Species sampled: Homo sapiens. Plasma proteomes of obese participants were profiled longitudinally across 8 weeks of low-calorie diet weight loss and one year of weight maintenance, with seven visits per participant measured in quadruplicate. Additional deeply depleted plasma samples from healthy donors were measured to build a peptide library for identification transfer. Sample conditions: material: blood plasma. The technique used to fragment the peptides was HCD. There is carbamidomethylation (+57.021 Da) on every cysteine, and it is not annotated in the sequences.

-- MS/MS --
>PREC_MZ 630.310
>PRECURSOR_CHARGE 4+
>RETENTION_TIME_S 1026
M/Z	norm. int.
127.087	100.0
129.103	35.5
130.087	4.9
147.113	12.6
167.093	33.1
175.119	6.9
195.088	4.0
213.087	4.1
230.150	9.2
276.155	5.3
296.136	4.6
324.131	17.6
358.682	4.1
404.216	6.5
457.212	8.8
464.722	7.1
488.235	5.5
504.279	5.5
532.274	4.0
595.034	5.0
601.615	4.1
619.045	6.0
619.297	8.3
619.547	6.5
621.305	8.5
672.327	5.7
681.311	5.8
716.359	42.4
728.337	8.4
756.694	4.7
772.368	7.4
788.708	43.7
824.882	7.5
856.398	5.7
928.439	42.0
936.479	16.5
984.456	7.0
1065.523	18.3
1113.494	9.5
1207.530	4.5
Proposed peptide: LPPTSAHGN(deam)VAEGETKPDPDVTER
Probability correct: 0.65
Alternatives: LPPTSAHGNVAEGETKPDPDVTER as its M+1 isotope (prob. 0.25)
The 1 Da shift has two readings: isotope or deamidation.
Protein: Hemopexin (HPX, P02790)
Protein positions: 26-49
Protein's organism: Homo sapiens
Neutral mass: 2517.211 Da
Peak labels (top candidate): {"716.359": "y6", "928.439": "y8", "728.337": "y13-NH3++", "772.368": "y14++", "464.722": "y8++", "175.119": "y1", "672.327": "y12++", "504.279": "y4", "296.136": "internal SAH", "358.682": "y6++"}